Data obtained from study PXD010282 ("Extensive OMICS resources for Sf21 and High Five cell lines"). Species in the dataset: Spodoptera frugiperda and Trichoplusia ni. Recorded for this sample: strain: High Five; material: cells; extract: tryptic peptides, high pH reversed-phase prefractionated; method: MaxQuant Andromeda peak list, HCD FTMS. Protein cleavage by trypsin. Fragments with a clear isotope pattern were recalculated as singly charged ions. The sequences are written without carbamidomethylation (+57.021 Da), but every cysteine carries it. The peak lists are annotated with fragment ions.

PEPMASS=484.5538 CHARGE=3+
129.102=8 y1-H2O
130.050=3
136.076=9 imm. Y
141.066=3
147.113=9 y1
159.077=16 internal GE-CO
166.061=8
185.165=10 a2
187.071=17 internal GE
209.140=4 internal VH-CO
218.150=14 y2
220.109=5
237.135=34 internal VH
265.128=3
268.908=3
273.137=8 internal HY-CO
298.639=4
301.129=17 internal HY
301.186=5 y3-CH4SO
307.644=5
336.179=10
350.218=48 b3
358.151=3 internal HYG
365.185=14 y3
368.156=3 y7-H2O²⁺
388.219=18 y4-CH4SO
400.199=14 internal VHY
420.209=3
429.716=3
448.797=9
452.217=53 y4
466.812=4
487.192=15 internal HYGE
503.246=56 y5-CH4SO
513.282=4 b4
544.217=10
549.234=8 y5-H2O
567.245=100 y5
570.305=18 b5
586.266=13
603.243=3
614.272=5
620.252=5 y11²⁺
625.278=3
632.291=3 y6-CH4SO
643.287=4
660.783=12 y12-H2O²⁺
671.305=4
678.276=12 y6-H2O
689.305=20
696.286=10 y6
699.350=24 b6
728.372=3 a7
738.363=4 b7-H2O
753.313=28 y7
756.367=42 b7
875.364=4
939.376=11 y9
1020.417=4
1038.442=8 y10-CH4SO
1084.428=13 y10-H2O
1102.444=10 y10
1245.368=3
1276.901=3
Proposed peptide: IVHYGEGEDSM[Oxidation]AK
Confidence: very high, 99%
Precursor mass error: -0.2 ppm
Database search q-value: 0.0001
Protein match: Luciferin 4-monooxygenase-like (LOC113493425, A0A7E5VFZ4)
Organism: Trichoplusia ni
Order not fixed by the main ion series: I1-V2